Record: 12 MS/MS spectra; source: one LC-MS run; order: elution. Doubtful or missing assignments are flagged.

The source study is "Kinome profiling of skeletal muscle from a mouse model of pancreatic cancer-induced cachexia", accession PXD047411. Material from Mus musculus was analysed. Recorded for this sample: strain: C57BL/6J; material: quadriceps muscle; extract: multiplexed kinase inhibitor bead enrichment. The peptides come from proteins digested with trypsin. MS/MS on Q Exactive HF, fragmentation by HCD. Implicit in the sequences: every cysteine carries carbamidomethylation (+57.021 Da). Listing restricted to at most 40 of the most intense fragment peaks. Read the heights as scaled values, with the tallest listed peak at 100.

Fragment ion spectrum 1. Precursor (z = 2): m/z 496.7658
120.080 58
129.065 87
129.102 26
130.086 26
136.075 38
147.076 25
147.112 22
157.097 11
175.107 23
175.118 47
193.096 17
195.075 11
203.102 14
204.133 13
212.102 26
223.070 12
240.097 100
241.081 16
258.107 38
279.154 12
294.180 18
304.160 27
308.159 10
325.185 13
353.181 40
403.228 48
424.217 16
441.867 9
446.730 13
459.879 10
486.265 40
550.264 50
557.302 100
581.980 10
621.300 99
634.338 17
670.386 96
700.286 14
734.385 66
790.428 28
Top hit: TTGVSTEIGK (confidence 80%)
Peak identities:
mz,ion
129.10,y1-H2O
130.09,y1-NH3
147.11,y1
175.11,a2
203.10,b2
204.13,y2
634.34,y6
790.43,y8

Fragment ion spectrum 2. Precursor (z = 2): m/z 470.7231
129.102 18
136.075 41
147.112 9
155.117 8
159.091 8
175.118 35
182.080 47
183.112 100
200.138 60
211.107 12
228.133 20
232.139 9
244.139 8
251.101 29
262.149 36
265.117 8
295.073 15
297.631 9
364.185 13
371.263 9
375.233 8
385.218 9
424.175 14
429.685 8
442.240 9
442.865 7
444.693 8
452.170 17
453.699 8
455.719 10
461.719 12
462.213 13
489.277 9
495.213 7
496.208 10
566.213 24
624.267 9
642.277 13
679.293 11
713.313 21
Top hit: NLAENISR with an aluminium ion in place of three protons (+23.958 Da) (unlocalised) (confidence 90%)
Peak identities:
mz,ion
175.12,y1
200.14,a2
211.11,b2-NH3
228.13,b2
244.14,y2-H2O
262.15,y2
375.23,y3
424.18,a4
452.17,b4
461.72,p-H2O++
462.21,p-NH3++
489.28,y4
566.21,b5
624.27,y5-H2O
642.28,y5
679.29,b6
713.31,y6

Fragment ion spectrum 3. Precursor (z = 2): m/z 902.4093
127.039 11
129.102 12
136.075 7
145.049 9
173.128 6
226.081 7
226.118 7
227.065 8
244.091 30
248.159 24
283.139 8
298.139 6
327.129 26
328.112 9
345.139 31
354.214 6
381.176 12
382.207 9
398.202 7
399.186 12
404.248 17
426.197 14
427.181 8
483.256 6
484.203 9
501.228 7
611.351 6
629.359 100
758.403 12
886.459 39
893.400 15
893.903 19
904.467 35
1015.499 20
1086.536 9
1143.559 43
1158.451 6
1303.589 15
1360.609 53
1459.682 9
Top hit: QN(deam)TVGCGAEGAEPQGVTK (confidence 95%)
Elemental formula: C72H118N22O30S
Precursor mass error: -3.6 ppm
Order taken from the database: Q1-N2, G10-A11, P13-Q14, G15-V16, T17-K18
Peak identities:
mz,ion
129.10,y1-H2O
226.08,b2-H2O
226.12,int. PQ
227.07,b2-NH3
244.09,b2
248.16,y2
283.14,int. PQG
298.14,int. AEP
327.13,b3-H2O
328.11,b3-NH3
345.14,b3
382.21,int. PQGV
404.25,y4
426.20,b4-H2O
427.18,b4-NH3
483.26,int. PQGVT
484.20,b5-NH3
501.23,b5
611.35,y6-H2O
629.36,y6
758.40,y7
886.46,y9
893.40,p-H2O++
893.90,p-NH3++
1015.50,y10
1086.54,y11
1143.56,y12
1303.59,y13
1360.61,y14
1459.68,y15

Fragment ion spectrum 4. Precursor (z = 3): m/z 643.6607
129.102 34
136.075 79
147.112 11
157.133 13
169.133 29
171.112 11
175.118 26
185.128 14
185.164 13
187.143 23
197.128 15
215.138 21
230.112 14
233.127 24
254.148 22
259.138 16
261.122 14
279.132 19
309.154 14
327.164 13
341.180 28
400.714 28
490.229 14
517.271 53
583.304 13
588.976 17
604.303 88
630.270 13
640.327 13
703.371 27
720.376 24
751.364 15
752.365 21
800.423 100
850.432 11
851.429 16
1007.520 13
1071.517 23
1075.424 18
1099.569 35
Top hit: YPTQPDKPTTPVSPSASR (confidence 90%)
Elemental formula: C84H133N23O29
Precursor mass error: -1.9 ppm
Order taken from the database: Y1-P2, T3-Q4, P5-K7, P8-T10, P14-S17
Peak identities:
mz,ion
136.08,imm. Y
169.13,int. PV-CO
175.12,y1
197.13,int. PV
230.11,int. TQ
233.13,a2
259.14,y5++
261.12,b2
309.15,int. PTQ-H2O
327.16,int. PTQ
341.18,int. PDK
400.71,y8++
490.23,b4
517.27,y5
583.30,int. PTTPVS
604.30,y6
640.33,int. PDKPTT
703.37,y7
720.38,y14++
800.42,y8
1099.57,y11

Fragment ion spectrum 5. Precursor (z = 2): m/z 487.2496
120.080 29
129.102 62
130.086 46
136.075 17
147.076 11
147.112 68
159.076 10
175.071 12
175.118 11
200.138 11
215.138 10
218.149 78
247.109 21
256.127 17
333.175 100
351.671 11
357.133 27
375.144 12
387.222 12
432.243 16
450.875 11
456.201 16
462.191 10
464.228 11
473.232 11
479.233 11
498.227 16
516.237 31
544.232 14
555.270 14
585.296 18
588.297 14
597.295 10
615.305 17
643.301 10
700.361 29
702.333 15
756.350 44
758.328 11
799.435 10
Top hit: not identified

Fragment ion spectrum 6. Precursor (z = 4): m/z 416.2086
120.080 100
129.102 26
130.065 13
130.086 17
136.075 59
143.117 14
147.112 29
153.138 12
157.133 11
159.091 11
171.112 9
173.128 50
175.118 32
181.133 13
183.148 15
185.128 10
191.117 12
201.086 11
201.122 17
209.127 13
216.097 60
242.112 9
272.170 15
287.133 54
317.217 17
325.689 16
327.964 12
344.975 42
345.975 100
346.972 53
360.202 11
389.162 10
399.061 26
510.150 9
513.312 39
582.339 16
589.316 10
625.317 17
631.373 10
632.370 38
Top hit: PLAEHDWYHGAIPR (confidence 55%)
Peak identities:
mz,ion
136.08,imm. Y
159.09,imm. W
175.12,y1
183.15,a2
272.17,y2
325.69,y6++
513.31,y5

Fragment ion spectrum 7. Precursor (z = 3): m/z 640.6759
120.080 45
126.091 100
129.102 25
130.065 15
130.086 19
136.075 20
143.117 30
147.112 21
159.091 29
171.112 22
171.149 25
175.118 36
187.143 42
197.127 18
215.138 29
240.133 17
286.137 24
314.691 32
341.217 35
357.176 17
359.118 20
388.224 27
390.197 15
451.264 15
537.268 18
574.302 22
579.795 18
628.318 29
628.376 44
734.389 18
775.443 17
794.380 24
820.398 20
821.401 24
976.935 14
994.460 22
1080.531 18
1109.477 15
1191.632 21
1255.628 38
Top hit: LTVTLHPPPTETTLRP(ox)M (confidence 50%)
Peak identities:
mz,ion
187.14,a2
197.13,b2-H2O
215.14,b2
579.80,y10++
628.32,y11++
734.39,y6
1255.63,y11

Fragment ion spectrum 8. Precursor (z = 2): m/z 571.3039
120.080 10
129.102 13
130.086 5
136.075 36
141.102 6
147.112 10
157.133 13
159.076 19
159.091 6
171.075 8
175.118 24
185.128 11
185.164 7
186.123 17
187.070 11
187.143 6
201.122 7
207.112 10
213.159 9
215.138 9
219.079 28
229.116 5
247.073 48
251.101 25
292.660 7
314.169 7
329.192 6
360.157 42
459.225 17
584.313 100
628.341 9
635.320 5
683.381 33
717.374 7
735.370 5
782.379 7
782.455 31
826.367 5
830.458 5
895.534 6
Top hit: DMIVVPSAPGR (confidence 99%)
Elemental formula: C49H84N14O15S
Precursor mass error: -2.5 ppm
Order taken from the database: D1-M2, P6-A8, P9-G10
Peak identities:
mz,ion
159.08,int. SA
175.12,y1
185.16,int. IV-CO
213.16,int. IV
219.08,a2
247.07,b2
292.66,y6++
329.19,y3
360.16,b3
459.23,b4
584.31,y6
683.38,y7
782.46,y8
895.53,y9

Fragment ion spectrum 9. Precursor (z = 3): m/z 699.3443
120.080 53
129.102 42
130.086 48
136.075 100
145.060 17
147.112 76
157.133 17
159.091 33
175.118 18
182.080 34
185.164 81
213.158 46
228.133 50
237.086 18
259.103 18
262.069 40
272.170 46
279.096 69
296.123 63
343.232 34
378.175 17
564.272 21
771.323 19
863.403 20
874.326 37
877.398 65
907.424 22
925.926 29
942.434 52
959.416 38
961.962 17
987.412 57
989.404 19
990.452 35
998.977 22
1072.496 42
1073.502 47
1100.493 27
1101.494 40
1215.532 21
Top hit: VLASNEYGIGLPAETAEPVK with a calcium ion in place of two protons (+37.947 Da); the site is not settled (confidence 40%)
Peak identities:
mz,ion
129.10,y1-H2O
130.09,y1-NH3
136.08,imm. Y
147.11,y1
185.16,a2
213.16,b2
228.13,int. GIG
343.23,y3
863.40,y16++
942.43,y18++
998.98,y19++

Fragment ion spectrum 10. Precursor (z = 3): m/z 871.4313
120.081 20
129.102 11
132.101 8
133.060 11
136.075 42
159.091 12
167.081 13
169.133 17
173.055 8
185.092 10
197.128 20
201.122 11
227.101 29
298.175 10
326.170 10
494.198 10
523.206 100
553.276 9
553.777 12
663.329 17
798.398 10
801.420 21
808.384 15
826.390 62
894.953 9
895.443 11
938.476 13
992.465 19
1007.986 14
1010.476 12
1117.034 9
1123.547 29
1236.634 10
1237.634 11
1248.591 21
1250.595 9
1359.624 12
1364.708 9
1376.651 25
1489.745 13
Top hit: SLFETTPLYAIQDHLGKYHQVK and an aluminium ion in place of three protons (+23.958 Da), position not fixed by the fragments (confidence 40%)
Peak identities:
mz,ion
120.08,imm. F
129.10,y1-H2O
136.08,imm. Y
201.12,b2
1123.55,b10
1236.63,b11
1237.63,b11 isotope
1248.59,y10
1359.62,y11-NH3
1364.71,b12
1376.65,y11
1489.75,y12

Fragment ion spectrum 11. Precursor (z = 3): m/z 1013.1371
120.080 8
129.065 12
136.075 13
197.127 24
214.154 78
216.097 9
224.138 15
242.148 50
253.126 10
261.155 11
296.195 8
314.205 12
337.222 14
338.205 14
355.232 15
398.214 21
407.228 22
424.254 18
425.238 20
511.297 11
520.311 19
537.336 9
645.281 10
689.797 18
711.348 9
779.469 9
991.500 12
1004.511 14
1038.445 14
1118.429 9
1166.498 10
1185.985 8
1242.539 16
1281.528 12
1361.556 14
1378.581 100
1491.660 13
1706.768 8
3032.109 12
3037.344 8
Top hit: QIISILESM(ox)SNDTN(deam)LPDQCNSFLHNK selected as M+2 (confidence 25%); else QIISILESM(ox)SN(deam)DTNLPDQCNSFLHNK selected as M+2 (confidence 15%); else QIISILESM(ox)SNDTNLPDQCN(deam)SFLHNK selected as M+2 (confidence 10%)
Peak identities for the first candidate:
mz,ion
120.08,imm. F
214.15,a2
224.14,b2-H2O
242.15,b2
261.16,y2
296.20,int. IIS-H2O
314.21,int. IIS
337.22,b3-H2O
338.21,b3-NH3
355.23,b3
398.21,y3
424.25,b4-H2O
425.24,b4-NH3
511.30,y4
537.34,b5-H2O
779.47,b7-H2O

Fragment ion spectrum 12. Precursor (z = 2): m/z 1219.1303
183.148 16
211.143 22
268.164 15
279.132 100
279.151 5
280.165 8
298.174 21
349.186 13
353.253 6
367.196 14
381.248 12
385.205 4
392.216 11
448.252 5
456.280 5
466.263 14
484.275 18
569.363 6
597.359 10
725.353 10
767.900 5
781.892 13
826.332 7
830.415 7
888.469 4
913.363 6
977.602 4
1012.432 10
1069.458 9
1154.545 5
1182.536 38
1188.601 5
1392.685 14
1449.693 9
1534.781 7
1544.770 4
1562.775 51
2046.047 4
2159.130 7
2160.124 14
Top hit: GEEEPFHSVGLPIGLPLSSVIPY (confidence 99%)
Elemental formula: C114H173N25O34
Precursor mass error: -4.8 ppm
Order taken from the database: G1-H7, P12-I13, L17-V20, P22-Y23
Peak identities:
mz,ion
183.15,int. LP-CO
211.14,int. LP
268.16,int. GLP
279.13,y2
280.17,int. PLS-H2O
298.17,int. PLS
381.25,int. GLPI
385.21,int. PLSS
392.22,y3
484.28,int. PLSSV
597.36,int. PLSSVI
725.35,b14++
781.89,b15++
826.33,b7
830.42,b16++
913.36,b8
1012.43,b9
1069.46,b10
1154.55,a11
1182.54,b11
1392.69,b13
1449.69,b14
1534.78,a15
1544.77,b15-H2O
1562.78,b15
2046.05,b20
2159.13,b21
2160.12,b21 isotope